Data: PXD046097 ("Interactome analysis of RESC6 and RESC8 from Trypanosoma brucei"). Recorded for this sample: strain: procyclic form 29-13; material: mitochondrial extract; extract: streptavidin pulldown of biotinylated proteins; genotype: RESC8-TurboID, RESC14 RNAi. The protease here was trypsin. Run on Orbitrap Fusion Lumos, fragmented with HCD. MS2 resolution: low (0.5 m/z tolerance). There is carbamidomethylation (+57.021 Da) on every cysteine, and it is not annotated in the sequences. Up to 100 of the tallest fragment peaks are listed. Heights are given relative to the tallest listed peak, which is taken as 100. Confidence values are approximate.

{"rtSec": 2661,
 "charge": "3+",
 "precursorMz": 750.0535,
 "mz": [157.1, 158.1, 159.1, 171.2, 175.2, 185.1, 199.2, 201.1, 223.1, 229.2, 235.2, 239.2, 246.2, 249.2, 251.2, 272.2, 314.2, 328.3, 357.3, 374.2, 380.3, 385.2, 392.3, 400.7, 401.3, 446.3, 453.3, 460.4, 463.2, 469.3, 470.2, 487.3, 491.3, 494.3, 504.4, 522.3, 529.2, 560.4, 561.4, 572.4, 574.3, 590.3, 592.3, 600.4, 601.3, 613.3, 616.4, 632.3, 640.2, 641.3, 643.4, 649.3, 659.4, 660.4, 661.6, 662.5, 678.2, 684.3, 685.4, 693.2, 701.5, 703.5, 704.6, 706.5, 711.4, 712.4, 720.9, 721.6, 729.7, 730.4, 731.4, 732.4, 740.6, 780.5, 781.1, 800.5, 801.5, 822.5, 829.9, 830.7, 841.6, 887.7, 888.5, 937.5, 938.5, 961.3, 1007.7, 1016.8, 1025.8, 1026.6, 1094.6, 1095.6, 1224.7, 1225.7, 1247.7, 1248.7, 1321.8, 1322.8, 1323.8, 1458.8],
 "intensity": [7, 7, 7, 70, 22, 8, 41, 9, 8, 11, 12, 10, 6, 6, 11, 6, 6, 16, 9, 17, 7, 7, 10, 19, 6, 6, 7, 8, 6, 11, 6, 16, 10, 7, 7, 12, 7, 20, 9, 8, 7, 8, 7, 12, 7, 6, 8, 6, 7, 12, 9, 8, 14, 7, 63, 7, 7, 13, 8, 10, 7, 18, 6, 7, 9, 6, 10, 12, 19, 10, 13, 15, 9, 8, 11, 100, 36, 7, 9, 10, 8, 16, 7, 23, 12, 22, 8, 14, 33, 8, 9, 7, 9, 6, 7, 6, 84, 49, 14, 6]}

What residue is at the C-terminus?
Arginine [R].

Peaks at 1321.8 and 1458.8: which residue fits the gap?
The peaks are 137.0 apart, matching histidine (H) with residue mass 137.1.

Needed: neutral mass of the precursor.
Applying (m/z − 1.00728) × 3 yields 2247.139 Da.

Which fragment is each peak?
m/z 157.1: y1-H2O
m/z 171.2: a2
m/z 175.2: y1
m/z 199.2: b2
m/z 328.3: b3
m/z 357.3: y3-NH3
m/z 374.2: y3
m/z 469.3: y4-H2O or y8^2
m/z 487.3: y4
m/z 560.4: y10-H2O^2
m/z 572.4: b5-H2O
m/z 590.3: b5
m/z 616.4: y5
m/z 641.3: y17^3
m/z 661.6: y12^2
m/z 684.3: y18^3
m/z 703.5: y6
m/z 704.6: y6 M+1
m/z 720.9: y13-H2O^2
m/z 780.5: y14^2
m/z 800.5: y7
m/z 801.5: y7 M+1
m/z 829.9: y15^2
m/z 887.7: y16^2
m/z 937.5: y8
m/z 938.5: y8 M+1
m/z 961.3: y17^2
m/z 1025.8: y18^2
m/z 1224.7: y11
m/z 1225.7: y11 M+1
m/z 1321.8: y12
m/z 1322.8: y12 M+1
m/z 1458.8: y13

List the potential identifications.
VVEFDVTHPSSIHPSEIAQR
Posterior probability: 0.99